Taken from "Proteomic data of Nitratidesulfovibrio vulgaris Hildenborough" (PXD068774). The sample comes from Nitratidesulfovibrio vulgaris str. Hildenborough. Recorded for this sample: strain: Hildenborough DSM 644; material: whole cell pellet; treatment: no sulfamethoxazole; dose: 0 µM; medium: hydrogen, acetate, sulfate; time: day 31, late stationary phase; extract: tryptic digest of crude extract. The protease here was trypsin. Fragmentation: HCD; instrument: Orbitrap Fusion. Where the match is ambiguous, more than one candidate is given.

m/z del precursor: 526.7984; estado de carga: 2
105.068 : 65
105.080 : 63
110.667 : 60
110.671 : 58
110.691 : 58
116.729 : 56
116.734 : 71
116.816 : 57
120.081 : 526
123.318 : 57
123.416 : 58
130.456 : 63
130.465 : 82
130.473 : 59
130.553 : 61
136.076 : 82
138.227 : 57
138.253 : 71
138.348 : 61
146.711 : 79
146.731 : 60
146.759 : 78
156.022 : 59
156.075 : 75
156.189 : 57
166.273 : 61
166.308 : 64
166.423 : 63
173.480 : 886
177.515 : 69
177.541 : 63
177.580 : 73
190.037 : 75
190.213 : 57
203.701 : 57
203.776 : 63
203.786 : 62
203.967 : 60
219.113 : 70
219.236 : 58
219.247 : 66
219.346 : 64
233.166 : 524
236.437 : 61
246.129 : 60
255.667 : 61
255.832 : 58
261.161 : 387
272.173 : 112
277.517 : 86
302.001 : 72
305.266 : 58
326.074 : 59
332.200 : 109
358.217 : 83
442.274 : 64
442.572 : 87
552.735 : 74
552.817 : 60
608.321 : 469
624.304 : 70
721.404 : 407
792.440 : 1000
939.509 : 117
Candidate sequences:
1. LFALFQASR | confident, 99%
Modified residues: none
Protein's organism: Nitratidesulfovibrio vulgaris
Neutral mass: 1051.582 Da
Residues whose order the peaks leave open: F5-R9
Assignments:
120.081 → F immonium
219.113 → int FA
233.166 → a2
261.161 → b2
332.200 → b3
608.321 → y5
721.404 → y6
792.440 → y7
939.509 → y8